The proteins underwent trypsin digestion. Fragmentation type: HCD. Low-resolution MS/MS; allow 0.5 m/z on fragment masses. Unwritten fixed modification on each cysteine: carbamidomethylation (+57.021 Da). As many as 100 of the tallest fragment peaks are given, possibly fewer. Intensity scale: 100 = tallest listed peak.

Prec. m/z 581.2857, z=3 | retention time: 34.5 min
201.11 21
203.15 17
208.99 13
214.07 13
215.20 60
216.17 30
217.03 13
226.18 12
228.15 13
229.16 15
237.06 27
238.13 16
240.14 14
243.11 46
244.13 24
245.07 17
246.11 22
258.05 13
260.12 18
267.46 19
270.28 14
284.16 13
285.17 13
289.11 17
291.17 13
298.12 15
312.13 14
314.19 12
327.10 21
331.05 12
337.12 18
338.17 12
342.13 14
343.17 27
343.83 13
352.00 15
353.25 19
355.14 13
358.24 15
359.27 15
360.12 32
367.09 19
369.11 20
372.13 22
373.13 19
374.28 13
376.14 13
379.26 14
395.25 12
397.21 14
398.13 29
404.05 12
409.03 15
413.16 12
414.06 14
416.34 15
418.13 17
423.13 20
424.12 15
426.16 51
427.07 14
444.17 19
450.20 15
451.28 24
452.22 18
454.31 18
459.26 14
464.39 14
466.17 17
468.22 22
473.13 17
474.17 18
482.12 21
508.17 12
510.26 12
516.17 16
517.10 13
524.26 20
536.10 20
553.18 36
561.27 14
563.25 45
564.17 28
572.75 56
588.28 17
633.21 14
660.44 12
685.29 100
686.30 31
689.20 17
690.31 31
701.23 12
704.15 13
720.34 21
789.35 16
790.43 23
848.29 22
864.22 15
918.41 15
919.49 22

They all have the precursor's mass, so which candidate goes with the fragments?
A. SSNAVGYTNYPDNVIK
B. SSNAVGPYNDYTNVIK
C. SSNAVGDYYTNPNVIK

Answer: A
Matched b and y fragment ions: 13 for A, 10 for B and 9 for C.

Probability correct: 0.99
Annotation: y2 (260.12); b3 (289.11); b4 (360.12); b5 (459.26); b6 (516.17); y5 (588.28); y6 (685.29); y6 isotope (686.30); y7 (848.29)